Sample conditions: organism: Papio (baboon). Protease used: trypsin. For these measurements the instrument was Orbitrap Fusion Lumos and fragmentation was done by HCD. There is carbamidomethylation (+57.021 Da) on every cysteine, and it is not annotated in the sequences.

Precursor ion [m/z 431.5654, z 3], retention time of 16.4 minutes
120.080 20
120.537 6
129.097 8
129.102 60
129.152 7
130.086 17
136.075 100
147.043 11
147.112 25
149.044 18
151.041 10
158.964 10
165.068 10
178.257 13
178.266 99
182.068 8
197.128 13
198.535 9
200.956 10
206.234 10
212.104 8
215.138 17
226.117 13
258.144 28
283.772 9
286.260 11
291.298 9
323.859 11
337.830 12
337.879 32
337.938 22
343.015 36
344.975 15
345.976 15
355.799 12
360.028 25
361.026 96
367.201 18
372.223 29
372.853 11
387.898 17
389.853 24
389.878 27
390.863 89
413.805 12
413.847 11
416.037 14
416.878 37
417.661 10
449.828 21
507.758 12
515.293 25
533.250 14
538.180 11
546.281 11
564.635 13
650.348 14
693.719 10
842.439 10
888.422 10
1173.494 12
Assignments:
147.112 y1
650.348 y5
129.102 b2++
258.144 b4++
130.086 y1-NH3
120.080 imm. F
Match: KKEEQEFVQK
ID confidence: 0.90
Modifications: none; Matched intensity: 13%; Backbone bonds with an ion: 4 of 9; From protein: non-specific serine/threonine protein kinase (SLK, A0A096P6H9); Residues: 927-936; Measured neutral mass: 1291.674 Da; Residues whose order the peaks leave open: E6-Q9